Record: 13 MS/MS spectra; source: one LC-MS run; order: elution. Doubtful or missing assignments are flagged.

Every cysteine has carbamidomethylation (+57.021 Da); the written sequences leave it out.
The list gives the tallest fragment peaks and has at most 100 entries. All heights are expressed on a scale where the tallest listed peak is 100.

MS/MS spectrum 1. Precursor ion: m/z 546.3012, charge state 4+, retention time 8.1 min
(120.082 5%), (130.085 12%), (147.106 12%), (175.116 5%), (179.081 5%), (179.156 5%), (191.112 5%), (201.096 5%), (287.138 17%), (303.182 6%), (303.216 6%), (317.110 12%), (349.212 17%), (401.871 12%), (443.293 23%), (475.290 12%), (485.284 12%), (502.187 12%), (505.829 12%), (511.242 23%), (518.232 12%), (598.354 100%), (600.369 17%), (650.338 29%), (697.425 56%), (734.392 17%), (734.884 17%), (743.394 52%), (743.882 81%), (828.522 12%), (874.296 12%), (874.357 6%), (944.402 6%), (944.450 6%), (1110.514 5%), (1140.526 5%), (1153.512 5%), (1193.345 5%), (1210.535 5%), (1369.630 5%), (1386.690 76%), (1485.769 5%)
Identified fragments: y4 = 443.293; y12²⁺ = 650.338; y13 +S = 1386.690; y14 +V = 1485.769; y14²⁺ = 743.394; b5 = 598.354; b6 +V = 697.425; b6²⁺ = 349.212; y1-NH3 = 130.085; y14-H2O²⁺ = 734.392; y14-NH3²⁺ = 734.884; int SDN = 317.110
Top candidate: KIENLVVSDNQDGAQKPAKK (good)
Precursor mass error: +0.2 ppm; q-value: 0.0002

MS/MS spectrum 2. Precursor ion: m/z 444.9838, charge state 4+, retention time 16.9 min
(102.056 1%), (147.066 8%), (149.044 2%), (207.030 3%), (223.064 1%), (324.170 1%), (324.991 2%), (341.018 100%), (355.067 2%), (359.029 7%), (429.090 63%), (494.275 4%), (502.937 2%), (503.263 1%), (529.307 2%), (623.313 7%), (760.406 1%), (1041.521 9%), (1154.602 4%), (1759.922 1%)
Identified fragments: y6 = 760.406; y9 +SGH = 1041.521; y10 +L = 1154.602; b3 +VHS = 324.170; b5 +LG = 494.275; b6 +E = 623.313; immonium E = 102.056
Top candidate: VHSLGELSGHEEELIK (good)
Precursor mass error: +0.4 ppm; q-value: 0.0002

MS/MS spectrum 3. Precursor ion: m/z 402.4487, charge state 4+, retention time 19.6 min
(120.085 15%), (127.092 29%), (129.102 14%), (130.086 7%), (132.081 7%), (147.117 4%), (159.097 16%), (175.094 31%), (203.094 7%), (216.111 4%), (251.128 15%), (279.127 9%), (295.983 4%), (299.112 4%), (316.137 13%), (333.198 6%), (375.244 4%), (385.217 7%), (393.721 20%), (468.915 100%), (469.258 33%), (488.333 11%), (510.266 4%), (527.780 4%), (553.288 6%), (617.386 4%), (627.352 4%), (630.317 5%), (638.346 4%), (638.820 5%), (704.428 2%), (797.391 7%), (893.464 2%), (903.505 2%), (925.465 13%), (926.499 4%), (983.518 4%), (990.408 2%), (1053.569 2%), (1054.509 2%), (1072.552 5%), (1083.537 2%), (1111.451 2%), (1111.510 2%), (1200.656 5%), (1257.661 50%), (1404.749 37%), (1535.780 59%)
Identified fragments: y2 +WK = 333.198; b8 = 925.465; b9 +E = 1054.509; b10 +G = 1111.510; y1-H2O = 129.102; y1-NH3 = 130.086
Top candidate: AMFGFKKDEGYWK (good)
Precursor mass error: +0.4 ppm; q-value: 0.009

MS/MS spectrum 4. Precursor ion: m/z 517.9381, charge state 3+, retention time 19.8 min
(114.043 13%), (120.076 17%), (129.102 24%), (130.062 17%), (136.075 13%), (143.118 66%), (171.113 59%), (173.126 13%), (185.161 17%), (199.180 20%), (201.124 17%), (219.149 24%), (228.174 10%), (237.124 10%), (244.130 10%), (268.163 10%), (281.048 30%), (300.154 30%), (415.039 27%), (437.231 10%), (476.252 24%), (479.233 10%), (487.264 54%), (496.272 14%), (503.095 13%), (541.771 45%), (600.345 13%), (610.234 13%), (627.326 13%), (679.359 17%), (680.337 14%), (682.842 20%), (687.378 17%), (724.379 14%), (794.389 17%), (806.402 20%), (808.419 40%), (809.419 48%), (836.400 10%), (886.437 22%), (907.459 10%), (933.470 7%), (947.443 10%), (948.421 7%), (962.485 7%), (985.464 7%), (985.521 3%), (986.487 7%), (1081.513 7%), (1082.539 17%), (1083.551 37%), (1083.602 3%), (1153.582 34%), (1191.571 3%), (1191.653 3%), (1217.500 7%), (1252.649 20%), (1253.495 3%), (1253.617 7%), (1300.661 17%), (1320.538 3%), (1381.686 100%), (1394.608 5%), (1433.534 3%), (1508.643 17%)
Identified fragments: y4 = 476.252; y7 +SHW = 886.437; y9 +PV = 1082.539; y9²⁺ = 541.771; y10 +A = 1153.582; y11 +V = 1252.649; y12 +E = 1381.686; b2 +AV = 171.113; b3 +E = 300.154; y1-H2O = 129.102; y12-NH3²⁺ = 682.842; a2 = 143.118; int VAP = 268.163
Top candidate: AVEVAPVSHWPTMK (good)
Precursor mass error: +0.6 ppm; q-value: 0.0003

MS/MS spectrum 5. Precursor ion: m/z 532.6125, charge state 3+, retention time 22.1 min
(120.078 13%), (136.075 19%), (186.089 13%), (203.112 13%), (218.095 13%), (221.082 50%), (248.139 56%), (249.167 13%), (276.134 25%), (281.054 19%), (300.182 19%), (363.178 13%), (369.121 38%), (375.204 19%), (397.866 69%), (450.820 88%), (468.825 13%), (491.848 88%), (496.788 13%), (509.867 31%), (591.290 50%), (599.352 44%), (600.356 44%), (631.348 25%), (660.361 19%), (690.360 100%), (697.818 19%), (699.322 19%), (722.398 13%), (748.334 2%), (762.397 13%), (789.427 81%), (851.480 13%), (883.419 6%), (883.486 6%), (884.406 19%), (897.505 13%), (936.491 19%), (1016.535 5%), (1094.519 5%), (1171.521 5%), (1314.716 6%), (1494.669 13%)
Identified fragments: y6 = 599.352; y6²⁺ = 300.182; y9 +ANL = 897.505; b6 = 699.322; b8 +AN = 884.406; b10 +LP = 1094.519; a2 = 218.095
Top candidate: NMDPQLANLPAGNLK (good)
Precursor mass error: +1.2 ppm; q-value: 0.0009

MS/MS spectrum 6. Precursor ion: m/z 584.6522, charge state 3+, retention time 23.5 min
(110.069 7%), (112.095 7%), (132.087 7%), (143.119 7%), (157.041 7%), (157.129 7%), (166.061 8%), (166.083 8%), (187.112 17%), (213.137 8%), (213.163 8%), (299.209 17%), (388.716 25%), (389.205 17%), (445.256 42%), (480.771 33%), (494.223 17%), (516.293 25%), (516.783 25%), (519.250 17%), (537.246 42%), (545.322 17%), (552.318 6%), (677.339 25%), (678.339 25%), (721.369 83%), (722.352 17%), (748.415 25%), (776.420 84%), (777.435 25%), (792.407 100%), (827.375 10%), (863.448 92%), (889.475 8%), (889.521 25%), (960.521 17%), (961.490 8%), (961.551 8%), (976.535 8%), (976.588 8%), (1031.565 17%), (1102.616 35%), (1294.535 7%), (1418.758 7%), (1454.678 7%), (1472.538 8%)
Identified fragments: y5 = 537.246; y7 +AL = 721.369; y8 +A = 792.407; y9 +A = 863.448; y10 +I = 976.535; b6 = 677.339; b7 +V = 776.420; b7²⁺ = 388.716; b8 +I = 889.521; b8²⁺ = 445.256; b9²⁺ +A = 480.771; b10 +A = 1031.565; b10²⁺ = 516.293; b11 +A = 1102.616; y5-H2O = 519.250; immonium H = 110.069
Top candidate: AFHHLAVIAAALESSSK (good)
Precursor mass error: -1.1 ppm; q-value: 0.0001

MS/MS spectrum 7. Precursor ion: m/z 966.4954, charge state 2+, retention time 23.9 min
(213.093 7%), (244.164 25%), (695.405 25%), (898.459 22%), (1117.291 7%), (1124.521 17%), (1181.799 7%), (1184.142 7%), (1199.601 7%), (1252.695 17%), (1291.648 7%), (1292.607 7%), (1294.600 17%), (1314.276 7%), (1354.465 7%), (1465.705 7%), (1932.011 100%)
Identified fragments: y2 +PK = 244.164; y10 = 1124.521; y12 +GI = 1294.600; b7 = 695.405
Top candidate: AKIDPLGISYGDTEDLPK (tentative)

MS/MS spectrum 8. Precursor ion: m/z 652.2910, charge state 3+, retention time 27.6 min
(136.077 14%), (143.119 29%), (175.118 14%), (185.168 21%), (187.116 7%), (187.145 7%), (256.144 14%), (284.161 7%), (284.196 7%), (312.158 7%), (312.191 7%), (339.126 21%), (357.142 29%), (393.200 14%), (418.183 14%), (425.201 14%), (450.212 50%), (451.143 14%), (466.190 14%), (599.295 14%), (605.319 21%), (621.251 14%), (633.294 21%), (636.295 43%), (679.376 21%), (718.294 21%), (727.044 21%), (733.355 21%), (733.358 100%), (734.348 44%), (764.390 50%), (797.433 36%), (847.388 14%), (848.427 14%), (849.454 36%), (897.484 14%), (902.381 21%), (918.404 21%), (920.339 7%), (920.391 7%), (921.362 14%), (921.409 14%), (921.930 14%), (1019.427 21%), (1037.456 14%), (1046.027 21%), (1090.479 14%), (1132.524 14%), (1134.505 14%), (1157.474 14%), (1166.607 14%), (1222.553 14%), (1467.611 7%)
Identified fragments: y1 +R = 175.118; y4 +GSM = 450.212; y5 +W = 636.295; y6 +P = 733.355; y7 +N = 847.388; y10 +DVA = 1132.524; y13 +YGD = 1467.611; b10 = 1037.456; b4-H2O = 357.142; b6-H2O = 633.294; b10-H2O = 1019.427; b11-H2O = 1090.479; immonium Y = 136.077
Top candidate: DGTTLYGDDVANPWGSMR (good)
Precursor mass error: -0.8 ppm; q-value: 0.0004

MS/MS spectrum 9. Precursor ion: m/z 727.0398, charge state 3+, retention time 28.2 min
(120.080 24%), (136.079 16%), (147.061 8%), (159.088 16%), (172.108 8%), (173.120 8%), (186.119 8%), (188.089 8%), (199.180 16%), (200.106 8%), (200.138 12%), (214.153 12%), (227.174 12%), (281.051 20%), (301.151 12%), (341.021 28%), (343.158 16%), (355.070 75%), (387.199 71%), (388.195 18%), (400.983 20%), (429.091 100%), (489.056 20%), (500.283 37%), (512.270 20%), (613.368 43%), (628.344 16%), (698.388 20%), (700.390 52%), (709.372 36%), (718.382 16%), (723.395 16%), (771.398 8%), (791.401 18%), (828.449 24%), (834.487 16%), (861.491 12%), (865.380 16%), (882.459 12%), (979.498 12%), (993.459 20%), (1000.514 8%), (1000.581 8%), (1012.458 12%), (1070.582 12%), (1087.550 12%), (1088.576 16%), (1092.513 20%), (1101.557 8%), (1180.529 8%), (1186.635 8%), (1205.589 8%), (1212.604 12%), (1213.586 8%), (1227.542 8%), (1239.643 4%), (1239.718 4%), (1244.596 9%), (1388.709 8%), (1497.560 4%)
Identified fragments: y4 = 500.283; y5 +I = 613.368; y6 +S = 700.390; y7 +Q = 828.449; y9 +TA = 1000.514; y10 +S = 1087.550; y11 +V = 1186.635; y13 +SD = 1388.709; b2 +IL = 227.174; b3 +C = 387.199; b6 +AIG = 628.344; b7 +Y = 791.401; b9 +SD = 993.459; b10 +V = 1092.513; y8-NH3 = 882.459; a2 = 199.180
Top candidate: ILCAIGYSDVSTAQSIIPDR (good)
Precursor mass error: -0.7 ppm; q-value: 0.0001

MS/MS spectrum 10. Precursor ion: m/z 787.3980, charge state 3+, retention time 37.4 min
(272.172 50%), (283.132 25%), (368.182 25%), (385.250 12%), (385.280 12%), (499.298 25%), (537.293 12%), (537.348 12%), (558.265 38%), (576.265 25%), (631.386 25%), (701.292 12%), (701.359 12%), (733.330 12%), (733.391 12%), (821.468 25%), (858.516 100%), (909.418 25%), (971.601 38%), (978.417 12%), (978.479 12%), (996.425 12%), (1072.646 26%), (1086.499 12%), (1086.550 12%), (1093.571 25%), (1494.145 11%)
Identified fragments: y2 +PR = 272.172; y3 +I = 385.250; y5 +FV = 631.386; y7 +VQ = 858.516; y8 +L = 971.601; y9 +T = 1072.646; b9 = 996.425; b9-H2O = 978.417
Top candidate: SQKSDFESSYETLVQFVIPR (good)
Precursor mass error: +1.1 ppm; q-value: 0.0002

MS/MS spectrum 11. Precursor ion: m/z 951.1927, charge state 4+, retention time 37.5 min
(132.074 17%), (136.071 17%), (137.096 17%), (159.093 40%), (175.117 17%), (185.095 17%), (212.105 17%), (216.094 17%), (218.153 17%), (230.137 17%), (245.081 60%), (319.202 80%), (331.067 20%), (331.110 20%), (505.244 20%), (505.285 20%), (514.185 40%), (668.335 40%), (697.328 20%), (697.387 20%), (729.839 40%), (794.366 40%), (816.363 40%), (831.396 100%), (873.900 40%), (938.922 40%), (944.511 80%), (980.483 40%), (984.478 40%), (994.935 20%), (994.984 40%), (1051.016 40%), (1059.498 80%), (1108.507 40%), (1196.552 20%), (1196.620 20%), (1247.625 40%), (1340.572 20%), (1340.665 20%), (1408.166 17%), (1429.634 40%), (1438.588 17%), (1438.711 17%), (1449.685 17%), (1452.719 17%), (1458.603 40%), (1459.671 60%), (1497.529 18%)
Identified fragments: y3 +ATK = 319.202; y4 +W = 505.285; y5 +Y = 668.335; y6 +Y = 831.396; y8 +DI = 1059.498; b15²⁺ = 873.900; b18²⁺ +QLL = 1051.016; b19²⁺ +D = 1108.507; b24²⁺ = 1429.634; immonium W = 159.093
Top candidate: KHLDSLSDSQLDEYDQLLDEPDWDIYYWATK (good)
Precursor mass error: +1.2 ppm; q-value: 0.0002

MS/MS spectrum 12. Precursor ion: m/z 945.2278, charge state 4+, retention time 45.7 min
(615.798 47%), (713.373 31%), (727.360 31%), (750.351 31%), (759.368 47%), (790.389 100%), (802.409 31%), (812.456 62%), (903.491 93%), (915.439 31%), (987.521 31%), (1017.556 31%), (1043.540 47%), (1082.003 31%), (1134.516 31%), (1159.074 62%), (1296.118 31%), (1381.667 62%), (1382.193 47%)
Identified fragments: y7 = 790.389; y8 +L = 903.491; b8 = 812.456; b11 +SSG = 1043.540; b15²⁺ = 759.368; b18²⁺ +IQA = 915.439; b22²⁺ = 1159.074; b26²⁺ = 1381.667; b15-H2O²⁺ = 750.351
Top candidate: LRDALSGVSSGSEEEIQAMIKDICTALLESDVNVK (tentative)

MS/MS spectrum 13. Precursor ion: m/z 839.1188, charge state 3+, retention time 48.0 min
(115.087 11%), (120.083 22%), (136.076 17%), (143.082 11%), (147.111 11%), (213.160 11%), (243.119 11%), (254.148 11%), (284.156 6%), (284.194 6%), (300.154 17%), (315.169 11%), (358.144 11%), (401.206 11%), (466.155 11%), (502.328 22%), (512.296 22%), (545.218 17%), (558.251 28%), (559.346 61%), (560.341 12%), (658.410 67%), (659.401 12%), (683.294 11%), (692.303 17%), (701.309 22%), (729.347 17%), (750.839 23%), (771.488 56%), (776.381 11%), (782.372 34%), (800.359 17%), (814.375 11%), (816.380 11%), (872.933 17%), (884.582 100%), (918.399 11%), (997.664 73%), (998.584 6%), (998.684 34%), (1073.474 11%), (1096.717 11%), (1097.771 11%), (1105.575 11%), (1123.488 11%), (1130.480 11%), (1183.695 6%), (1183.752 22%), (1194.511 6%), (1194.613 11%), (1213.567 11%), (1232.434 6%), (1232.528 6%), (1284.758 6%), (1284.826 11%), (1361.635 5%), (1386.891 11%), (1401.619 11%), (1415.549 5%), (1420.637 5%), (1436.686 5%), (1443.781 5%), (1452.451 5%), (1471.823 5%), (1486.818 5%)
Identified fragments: y1 +K = 147.111; y4 +ELL = 502.328; y5 +G = 559.346; y6 +V = 658.410; y7 +L = 771.488; y8 +L = 884.582; y9 +I = 997.664; y10 +V = 1096.717; y11 +S = 1183.752; y12 +T = 1284.826; b2 +AA = 143.082; b4 +TA = 315.169; b6 +QD = 558.251; b11 = 1073.474; b12 +G = 1130.480; b8-H2O = 782.372; b15-H2O = 1401.619; a2 = 115.087; int VI = 213.160; int GEL = 300.154; int EITG = 401.206
Top candidate: AATAQDEITGDGTTSVILLVGELLK (firm)
Precursor mass error: -3.3 ppm; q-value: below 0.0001

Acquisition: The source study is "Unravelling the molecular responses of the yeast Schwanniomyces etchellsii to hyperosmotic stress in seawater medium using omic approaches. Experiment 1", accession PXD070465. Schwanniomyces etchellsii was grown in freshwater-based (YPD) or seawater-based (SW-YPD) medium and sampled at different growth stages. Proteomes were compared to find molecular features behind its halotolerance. Cells lysed, protein cleaned on 1D SDS-PAGE gel, trypsin digestion; nanoLC C18, 45 min gradient, TripleTOF 6600plus in SWATH mode, spectral library from gel slices. The sample: organism: Schwanniomyces etchellsii; strain: CECT 11406; material: yeast cells. The protein sample was treated with trypsin for digestion. MS/MS acquired on TripleTOF 6600+.